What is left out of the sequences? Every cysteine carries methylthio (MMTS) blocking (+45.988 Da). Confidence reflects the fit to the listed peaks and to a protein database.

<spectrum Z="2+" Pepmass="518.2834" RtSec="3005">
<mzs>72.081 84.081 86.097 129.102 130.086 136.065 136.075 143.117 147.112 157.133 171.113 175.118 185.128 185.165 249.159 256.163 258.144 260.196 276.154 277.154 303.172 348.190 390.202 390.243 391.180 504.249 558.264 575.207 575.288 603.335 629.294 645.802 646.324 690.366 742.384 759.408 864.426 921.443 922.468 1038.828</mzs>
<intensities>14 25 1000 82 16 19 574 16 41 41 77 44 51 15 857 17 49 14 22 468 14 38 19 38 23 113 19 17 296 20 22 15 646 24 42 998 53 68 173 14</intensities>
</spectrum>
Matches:
1. IYLAANSGAR (prob. 0.99)
Mods: none
Formula: C45H74N14O14
Monoisotopic mass: 1034.5509 Da
Mass error: +1.3 ppm
Intensity explained: 89%
Bonds covered: 7 of 9
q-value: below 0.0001
Protein's organism: Saccharomyces cerevisiae
Order not shown by the fragments: N6-S7, G8-A9
Fragment annotation:
86.10: imm(L/I)
136.08: imm(Y)
157.13: internal-LA-28
175.12: y1
185.13: internal-LA
249.16: a2
256.16: internal-LAA
277.15: b2
303.17: y3
348.19: internal-YLA
390.24: b3
504.25: y5
558.26: y6-17
575.29: y6
629.29: y7-17
646.32: y7
742.38: y8-17
759.41: y8
922.47: y9

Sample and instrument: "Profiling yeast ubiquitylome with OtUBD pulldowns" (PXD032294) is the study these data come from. Sample: Saccharomyces cerevisiae. Recorded for this sample: material: whole cell lysate, affinity pulldown eluate; medium: YPD; time: mid-exponential phase. Digestion: trypsin. For these measurements the instrument was Q Exactive.